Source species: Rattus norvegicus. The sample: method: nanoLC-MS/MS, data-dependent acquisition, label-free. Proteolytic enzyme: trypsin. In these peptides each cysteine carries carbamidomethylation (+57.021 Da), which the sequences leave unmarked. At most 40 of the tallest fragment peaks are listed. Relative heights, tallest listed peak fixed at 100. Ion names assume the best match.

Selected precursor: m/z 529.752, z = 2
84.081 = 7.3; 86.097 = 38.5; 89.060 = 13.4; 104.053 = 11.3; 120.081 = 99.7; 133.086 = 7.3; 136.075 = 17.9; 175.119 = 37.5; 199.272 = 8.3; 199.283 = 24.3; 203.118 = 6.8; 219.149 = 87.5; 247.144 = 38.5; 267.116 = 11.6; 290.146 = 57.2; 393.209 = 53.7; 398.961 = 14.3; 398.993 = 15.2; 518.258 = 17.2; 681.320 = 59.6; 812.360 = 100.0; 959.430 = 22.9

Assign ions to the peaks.
175.119,y(1)+
290.146,y(2)+
518.258,y(4)+
681.320,y(5)+
812.360,y(6)+
959.430,y(7)+
247.144,b(2)+
219.149,a(2)+
86.097,immonium L/I
104.053,immonium M
120.081,immonium F
136.075,immonium Y

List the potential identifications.
VFMYLN(+0.98)DR [99%]

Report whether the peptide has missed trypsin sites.
There are none.